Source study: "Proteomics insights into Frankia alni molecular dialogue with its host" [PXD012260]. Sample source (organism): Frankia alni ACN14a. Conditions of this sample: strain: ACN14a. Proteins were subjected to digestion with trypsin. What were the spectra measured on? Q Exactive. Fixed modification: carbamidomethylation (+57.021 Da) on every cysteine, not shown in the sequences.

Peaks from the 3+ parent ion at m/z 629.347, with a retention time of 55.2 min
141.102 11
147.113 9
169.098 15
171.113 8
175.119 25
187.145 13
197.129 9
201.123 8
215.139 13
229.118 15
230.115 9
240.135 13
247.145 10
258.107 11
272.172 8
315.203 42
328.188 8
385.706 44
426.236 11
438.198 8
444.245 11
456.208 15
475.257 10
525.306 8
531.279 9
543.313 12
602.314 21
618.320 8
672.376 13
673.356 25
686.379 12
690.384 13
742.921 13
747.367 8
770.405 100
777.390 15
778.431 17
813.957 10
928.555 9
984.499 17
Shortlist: {"LTSAAVFVIDVPAASEPAK": "confident, 99%"}
Mods: none
Chemical formula: C86H140N20O27
Matched intensity: 75%
Cleavages seen: 11 of 18
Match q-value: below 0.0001
Assigned peaks: 147.113 is y1; 315.203 is y3; 531.279 is y5; 602.314 is y6; 673.356 is y7; 770.405 is y8; 385.706 is y8++; 984.499 is y10; 215.139 is b2; 444.245 is b5; 543.313 is b6; 690.384 is b7; 201.123 is y2-NH3; 197.129 is b2-H2O; 426.236 is b5-H2O; 525.306 is b6-H2O; 187.145 is a2; 141.102 is internal PA-CO; 169.098 is internal PA; 171.113 is internal AV; 229.118 is internal ID; 230.115 is internal SAA; 240.135 is internal PAA; 247.145 is internal VF; 328.188 is internal VID; 456.208 is internal PAASE; 475.257 is internal FVID